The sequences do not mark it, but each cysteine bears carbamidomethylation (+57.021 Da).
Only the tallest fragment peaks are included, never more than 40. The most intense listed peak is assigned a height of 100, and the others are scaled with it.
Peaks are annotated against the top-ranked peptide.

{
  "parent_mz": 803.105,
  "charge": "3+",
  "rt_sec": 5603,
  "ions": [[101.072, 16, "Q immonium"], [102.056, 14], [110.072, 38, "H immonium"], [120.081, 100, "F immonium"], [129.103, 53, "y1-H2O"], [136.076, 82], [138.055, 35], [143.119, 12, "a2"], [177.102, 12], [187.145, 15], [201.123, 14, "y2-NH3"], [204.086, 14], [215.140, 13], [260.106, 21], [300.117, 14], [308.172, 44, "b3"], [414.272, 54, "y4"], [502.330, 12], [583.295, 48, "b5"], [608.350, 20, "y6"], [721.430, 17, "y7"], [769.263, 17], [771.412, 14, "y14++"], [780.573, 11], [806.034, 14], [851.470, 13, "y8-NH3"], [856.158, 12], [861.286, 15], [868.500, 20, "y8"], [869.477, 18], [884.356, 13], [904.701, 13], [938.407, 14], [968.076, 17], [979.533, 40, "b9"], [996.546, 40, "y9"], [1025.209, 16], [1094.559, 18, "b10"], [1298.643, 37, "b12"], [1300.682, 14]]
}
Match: GLHFQPSVLDFGIQFLGHPVAK, 99%
PTMs: none | Formula: C115H171N29O28 | Explained intensity: 60% | Taxon: Homo sapiens | Precursor neutral mass: 2406.293 Da | Residues whose order the peaks leave open: G1-H3, F4-Q5, P6-V8, F11-G12, G17-H18, P19-K22

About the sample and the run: The sample was taken from Homo sapiens. The sample: strain: Jurkat; extract: K-GG peptide immunoprecipitation; method: SILAC triple labelling (light/medium/heavy), basic reversed-phase fractionation; fraction: basic reversed-phase fraction 4. The digest was prepared with trypsin. Fragmentation mode: HCD.